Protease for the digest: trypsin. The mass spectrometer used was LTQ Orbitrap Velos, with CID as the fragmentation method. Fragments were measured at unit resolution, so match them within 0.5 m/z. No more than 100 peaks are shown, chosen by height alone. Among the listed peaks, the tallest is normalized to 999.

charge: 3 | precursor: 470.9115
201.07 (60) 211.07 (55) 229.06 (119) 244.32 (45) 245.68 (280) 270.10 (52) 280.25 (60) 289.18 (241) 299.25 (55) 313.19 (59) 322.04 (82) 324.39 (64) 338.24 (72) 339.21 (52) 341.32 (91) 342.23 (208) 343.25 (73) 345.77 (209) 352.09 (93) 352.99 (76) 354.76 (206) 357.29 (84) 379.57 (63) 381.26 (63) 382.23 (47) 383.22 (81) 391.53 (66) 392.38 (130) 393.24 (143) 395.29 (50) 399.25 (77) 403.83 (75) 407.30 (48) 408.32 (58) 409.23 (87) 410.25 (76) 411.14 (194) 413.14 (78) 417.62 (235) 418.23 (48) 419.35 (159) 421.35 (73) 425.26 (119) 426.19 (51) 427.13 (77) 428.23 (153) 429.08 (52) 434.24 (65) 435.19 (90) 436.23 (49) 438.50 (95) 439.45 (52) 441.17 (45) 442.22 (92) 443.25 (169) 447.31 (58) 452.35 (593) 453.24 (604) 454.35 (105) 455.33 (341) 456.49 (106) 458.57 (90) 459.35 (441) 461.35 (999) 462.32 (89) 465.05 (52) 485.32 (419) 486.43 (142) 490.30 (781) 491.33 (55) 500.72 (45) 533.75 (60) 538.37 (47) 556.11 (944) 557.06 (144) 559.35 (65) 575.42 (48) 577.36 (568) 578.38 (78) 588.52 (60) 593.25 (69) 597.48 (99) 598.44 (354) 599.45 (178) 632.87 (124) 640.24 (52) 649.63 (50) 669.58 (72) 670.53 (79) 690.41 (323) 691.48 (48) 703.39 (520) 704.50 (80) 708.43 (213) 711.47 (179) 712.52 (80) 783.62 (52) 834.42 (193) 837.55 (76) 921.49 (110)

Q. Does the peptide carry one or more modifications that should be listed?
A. No modification to report.

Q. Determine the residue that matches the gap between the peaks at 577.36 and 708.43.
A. Difference 131.07, in line with methionine (M) (residue mass 131.04).

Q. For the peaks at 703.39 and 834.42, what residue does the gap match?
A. Measured gap 131.03 versus residue mass 131.04: a match to methionine (M).

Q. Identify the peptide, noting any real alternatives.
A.
1) KAQDLFMSPAFR (prob. 0.99)

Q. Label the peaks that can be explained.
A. 245.68 is y4++ | 289.18 is y5++ | 354.76 is y6++ | 393.24 is y3 | 419.35 is y7-H2O++ | 425.26 is b4-H2O | 428.23 is y7++ | 443.25 is b4 | 452.35 is b8-H2O++ | 461.35 is b8++ | 490.30 is y4 | 491.33 is y4 M+1 | 538.37 is b5-H2O | 559.35 is y5-H2O | 577.36 is y5 | 578.38 is y5 M+1 | 597.48 is y10-H2O++ | 703.39 is b6 | 704.50 is b6 M+1 | 708.43 is y6 | 834.42 is b7 | 921.49 is b8